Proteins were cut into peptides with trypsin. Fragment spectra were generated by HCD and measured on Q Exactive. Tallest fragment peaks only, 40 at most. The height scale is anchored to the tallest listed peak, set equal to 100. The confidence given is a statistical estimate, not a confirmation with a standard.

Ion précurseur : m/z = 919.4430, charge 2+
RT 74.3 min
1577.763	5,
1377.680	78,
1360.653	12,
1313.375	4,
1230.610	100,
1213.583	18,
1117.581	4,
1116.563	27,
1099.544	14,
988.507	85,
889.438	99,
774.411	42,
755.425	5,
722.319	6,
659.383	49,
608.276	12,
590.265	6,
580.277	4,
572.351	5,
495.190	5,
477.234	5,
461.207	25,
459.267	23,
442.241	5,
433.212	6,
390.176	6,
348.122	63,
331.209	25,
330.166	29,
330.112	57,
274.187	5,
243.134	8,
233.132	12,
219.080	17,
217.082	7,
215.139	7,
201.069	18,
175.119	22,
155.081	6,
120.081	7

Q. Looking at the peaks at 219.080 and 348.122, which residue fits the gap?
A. The separation is 129.042, consistent with glutamate (E) at residue mass 129.043.

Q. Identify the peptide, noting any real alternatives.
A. MSELFNQVDDSIQGVR
Confidence: very strong

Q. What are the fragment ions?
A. immonium F 120.081, y1 175.119, b2-H2O 201.069, internal EL-CO 215.139, internal SE 217.082, b2 219.080, internal EL 243.134, y2 274.187, b3-H2O 330.112, internal SEL 330.166, y3 331.209, b3 348.122, internal FNQ 390.176, a4 433.212, y4-NH3 442.241, y4 459.267, b4 461.207, internal SELF 477.234, y5 572.351, a5 580.277, b5-H2O 590.265, b5 608.276, y6 659.383, b6 722.319, y7 774.411, y8 889.438, y9 988.507, y10-NH3 1099.544, y10 1116.563, y11-NH3 1213.583, y11 1230.610, y12-NH3 1360.653, y12 1377.680

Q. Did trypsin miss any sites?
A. Zero.